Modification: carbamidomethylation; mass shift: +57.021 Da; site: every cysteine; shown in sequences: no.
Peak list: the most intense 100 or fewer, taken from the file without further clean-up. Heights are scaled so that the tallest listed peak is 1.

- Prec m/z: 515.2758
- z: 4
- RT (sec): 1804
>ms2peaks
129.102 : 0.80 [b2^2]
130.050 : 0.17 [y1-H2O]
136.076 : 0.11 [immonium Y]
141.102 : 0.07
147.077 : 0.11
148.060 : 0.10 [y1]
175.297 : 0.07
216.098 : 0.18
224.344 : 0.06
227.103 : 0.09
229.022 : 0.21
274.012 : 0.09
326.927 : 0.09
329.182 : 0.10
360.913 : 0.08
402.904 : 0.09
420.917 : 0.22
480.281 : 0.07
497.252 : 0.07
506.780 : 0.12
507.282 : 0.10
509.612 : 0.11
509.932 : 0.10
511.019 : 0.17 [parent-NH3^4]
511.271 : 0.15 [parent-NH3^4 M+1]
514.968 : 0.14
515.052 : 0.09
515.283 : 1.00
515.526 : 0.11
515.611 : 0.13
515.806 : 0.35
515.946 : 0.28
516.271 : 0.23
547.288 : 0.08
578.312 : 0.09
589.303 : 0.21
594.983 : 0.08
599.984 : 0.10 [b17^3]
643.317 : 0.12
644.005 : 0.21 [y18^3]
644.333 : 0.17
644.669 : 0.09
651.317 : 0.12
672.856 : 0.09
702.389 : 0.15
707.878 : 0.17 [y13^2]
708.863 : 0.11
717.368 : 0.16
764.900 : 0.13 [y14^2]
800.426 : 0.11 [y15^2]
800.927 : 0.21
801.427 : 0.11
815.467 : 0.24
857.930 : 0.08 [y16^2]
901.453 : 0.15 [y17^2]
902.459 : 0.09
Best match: KKSDANASYLRAARAGHLE, 90%
PTMs: none | Precursor error: -1.2 ppm | Matched intensity: 27% | Cleavages seen: 8 of 18 | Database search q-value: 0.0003 | Protein: Ankyrin-3 (ANK3, Q12955) | Protein positions: 37-55 | Observed mass: 2057.074 Da

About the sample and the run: The sample comes from Homo sapiens. Recorded for this sample: material: frontal cortex; clinical group: Alzheimer's disease. The sample was digested using Lys-N. For these measurements the instrument was Orbitrap Eclipse and fragmentation was done by HCD.